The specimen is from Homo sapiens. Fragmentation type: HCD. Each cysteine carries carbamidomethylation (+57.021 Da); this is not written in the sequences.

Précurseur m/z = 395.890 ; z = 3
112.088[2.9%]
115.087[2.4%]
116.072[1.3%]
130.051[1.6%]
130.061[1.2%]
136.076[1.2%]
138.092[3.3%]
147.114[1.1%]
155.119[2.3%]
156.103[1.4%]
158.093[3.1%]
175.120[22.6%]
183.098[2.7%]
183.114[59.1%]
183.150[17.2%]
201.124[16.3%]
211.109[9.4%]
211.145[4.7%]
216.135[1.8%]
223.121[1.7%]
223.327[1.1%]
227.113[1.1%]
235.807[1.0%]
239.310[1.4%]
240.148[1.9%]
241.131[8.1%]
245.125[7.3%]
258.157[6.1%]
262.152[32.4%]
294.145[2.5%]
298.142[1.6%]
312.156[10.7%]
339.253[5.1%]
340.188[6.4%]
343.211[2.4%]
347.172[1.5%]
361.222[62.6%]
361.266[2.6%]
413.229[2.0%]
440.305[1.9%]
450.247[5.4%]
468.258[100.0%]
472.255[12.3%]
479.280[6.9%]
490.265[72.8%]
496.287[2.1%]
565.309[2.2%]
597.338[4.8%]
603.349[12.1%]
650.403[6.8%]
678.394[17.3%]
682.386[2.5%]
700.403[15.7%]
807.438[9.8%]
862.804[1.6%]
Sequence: EVTRPLEVSR
Estimated confidence: very likely
Alternative assignments: n/a
Calculated mass: 1184.6513 Da
Cleavages seen: 7 of 9
Protein's organism: Homo sapiens
Fragment assignments:
112.088[2.9%] <imm(R-NH3)>
115.087[2.4%] <none>
116.072[1.3%] <none>
130.051[1.6%] <none>
130.061[1.2%] <none>
136.076[1.2%] <none>
138.092[3.3%] <none>
147.114[1.1%] <none>
155.119[2.3%] <none>
156.103[1.4%] <none>
158.093[3.1%] <y1-NH3>
175.120[22.6%] <y1>
183.098[2.7%] <none>
183.114[59.1%] <none>
183.150[17.2%] <internal-PL-CO>
201.124[16.3%] <a2>
211.109[9.4%] <b2-H2O>
211.145[4.7%] <internal-PL>
216.135[1.8%] <none>
223.121[1.7%] <none>
223.327[1.1%] <none>
227.113[1.1%] <none>
235.807[1.0%] <none>
239.310[1.4%] <none>
240.148[1.9%] <internal-TR-H2O>
241.131[8.1%] <none>
245.125[7.3%] <y2-NH3>
258.157[6.1%] <internal-TR>
262.152[32.4%] <y2>
294.145[2.5%] <none>
298.142[1.6%] <none>
312.156[10.7%] <b3-H2O>
339.253[5.1%] <none>
340.188[6.4%] <internal-PLE>
343.211[2.4%] <y3-H2O>
347.172[1.5%] <none>
361.222[62.6%] <y3>
361.266[2.6%] <none>
413.229[2.0%] <b7++>
440.305[1.9%] <none>
450.247[5.4%] <none>
468.258[100.0%] <b4-H2O>
472.255[12.3%] <y4-H2O>
479.280[6.9%] <y8++>
490.265[72.8%] <y4>
496.287[2.1%] <internal-RPLE>
565.309[2.2%] <b5-H2O>
597.338[4.8%] <none>
603.349[12.1%] <y5>
650.403[6.8%] <none>
678.394[17.3%] <b6-H2O>
682.386[2.5%] <y6-H2O>
700.403[15.7%] <y6>
807.438[9.8%] <b7-H2O>
862.804[1.6%] <none>